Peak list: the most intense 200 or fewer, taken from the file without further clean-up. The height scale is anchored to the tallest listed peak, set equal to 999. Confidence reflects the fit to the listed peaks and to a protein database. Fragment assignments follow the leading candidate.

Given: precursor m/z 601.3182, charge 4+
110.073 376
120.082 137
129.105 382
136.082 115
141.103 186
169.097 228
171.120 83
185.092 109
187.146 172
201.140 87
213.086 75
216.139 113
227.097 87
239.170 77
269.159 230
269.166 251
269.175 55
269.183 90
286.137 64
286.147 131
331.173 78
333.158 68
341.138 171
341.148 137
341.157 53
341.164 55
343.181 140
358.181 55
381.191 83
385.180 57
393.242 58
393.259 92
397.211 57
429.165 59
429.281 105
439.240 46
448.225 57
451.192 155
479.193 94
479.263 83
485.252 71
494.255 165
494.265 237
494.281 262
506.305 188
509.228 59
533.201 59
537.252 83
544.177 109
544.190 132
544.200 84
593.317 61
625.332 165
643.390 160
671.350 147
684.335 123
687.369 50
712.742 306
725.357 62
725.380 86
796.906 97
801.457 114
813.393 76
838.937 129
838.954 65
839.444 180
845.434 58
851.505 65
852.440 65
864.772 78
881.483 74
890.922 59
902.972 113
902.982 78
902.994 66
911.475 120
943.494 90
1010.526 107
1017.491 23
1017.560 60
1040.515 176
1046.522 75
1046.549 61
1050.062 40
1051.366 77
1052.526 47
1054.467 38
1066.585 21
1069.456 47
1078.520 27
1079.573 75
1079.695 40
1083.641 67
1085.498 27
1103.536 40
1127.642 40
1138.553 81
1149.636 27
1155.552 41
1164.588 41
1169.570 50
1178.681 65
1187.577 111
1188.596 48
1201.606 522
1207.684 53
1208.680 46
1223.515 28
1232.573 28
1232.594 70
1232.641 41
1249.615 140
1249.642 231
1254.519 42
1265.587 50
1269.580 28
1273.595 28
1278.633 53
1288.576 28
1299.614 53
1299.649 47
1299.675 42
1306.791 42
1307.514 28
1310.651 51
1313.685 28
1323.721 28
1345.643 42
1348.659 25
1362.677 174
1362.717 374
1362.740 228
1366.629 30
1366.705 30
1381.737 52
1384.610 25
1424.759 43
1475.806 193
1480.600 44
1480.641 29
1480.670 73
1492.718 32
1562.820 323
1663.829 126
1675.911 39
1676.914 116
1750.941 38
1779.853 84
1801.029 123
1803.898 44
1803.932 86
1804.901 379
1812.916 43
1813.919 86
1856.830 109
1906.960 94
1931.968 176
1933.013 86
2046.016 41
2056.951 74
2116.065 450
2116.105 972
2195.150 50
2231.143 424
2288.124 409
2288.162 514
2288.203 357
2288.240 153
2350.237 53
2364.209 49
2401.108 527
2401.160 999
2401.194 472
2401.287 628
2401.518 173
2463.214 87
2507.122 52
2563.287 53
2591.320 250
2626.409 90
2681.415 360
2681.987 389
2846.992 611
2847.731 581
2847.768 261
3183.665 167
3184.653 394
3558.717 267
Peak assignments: y(4) 506.305, y(10) 1249.642, y(10)^2 625.332, y(11) +L 1362.717, y(12) +L 1475.806, y(13) +S 1562.820, y(14) +N 1676.914, y(14)^2 838.937, y(15) +Q 1804.901, y(15)^2 902.972, y(16) +K 1933.013, y(17)^2 +S 1010.526, b(3) +IGD 286.137, b(10) 1040.515, y(9)-NH3 1046.522, y(10)-NH3 1232.594, y(18)-H2O^2 1050.062, b(15)-NH3 1663.829, F immonium 120.082, y(14)^2 M+1 839.444
Interpretation: IGDPSKQNSLLWRANTDRAFL - very likely
Modifications: none
Elemental formula: C106H168N32O32
Error: -2.7 ppm
Cleavages seen: 10 of 20
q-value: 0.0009
From protein: Lymphotoxin-alpha (LTA, P01374)
Position in protein: 68-88

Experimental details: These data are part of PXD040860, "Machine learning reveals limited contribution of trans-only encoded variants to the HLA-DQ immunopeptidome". This one is from Homo sapiens. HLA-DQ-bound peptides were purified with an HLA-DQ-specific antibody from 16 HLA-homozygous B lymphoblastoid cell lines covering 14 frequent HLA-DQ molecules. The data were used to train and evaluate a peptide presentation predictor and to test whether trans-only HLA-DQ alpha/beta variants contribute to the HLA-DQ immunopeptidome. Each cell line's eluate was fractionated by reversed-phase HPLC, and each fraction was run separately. Experimental condition: run type: fraction series; strain: IHW09084; material: HLA-homozygous B lymphoblastoid cells; medium: RPMI with 15% fetal bovine serum and sodium pyruvate; extract: HLA-DQ-bound peptides (SPVL3 antibody affinity eluate); fraction: RP-HPLC fraction 23. The analysis was done without digesting the sample with a protease. The experiment used TripleTOF 5600 as its mass spectrometer.